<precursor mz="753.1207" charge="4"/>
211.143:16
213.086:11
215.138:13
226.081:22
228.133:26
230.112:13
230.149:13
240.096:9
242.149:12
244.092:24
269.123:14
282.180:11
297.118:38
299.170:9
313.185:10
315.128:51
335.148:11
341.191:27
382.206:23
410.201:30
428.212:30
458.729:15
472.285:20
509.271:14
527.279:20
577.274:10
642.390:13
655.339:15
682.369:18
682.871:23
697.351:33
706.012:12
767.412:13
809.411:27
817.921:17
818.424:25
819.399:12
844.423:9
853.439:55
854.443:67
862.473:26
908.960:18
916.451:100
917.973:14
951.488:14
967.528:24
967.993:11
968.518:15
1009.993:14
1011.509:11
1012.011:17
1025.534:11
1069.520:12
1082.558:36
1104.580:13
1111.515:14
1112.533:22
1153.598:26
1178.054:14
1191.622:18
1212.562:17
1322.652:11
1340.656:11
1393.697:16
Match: ENALVQMSDSTQAQLAMSHLSGQQLHGK [very strong, 99%]
Precursor error: +3.1 ppm
Share of listed intensity explained: 57%
Taxon: Sparus aurata
Fragment assignments: [(854.44, "y8"), (853.44, "y16++"), (315.13, "b3"), (297.12, "b3-H2O"), (697.35, "y13++"), (410.20, "b4-H2O"), (428.21, "b4"), (341.19, "y3"), (809.41, "y15-NH3++"), (228.13, "int. VQ"), (818.42, "y15++ M+1"), (244.09, "b2"), (967.53, "y9"), (226.08, "b2-H2O"), (1112.53, "y21++"), (527.28, "b5"), (908.96, "y17-NH3++"), (1191.62, "y11"), (817.92, "y15++"), (1012.01, "y19++ M+1"), (1393.70, "y13"), (655.34, "b6"), (1178.05, "y22++"), (509.27, "b5-H2O"), (767.41, "y7"), (230.11, "int. TQ"), (1104.58, "y10"), (242.15, "int. QL"), (967.99, "y18++"), (1011.51, "y19++"), (1322.65, "y12"), (313.19, "int. AQL"), (299.17, "int. NAL")]

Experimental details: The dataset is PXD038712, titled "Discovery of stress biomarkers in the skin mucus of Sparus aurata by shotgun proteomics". In terms of species, the sample is from Sparus aurata. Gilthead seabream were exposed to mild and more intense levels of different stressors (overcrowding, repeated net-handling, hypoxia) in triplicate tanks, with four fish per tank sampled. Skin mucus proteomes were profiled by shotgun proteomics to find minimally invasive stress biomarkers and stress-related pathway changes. Conditions of this sample: material: skin mucus; treatment: hypoxia. Proteins were digested with trypsin. MS instrument: Q Exactive.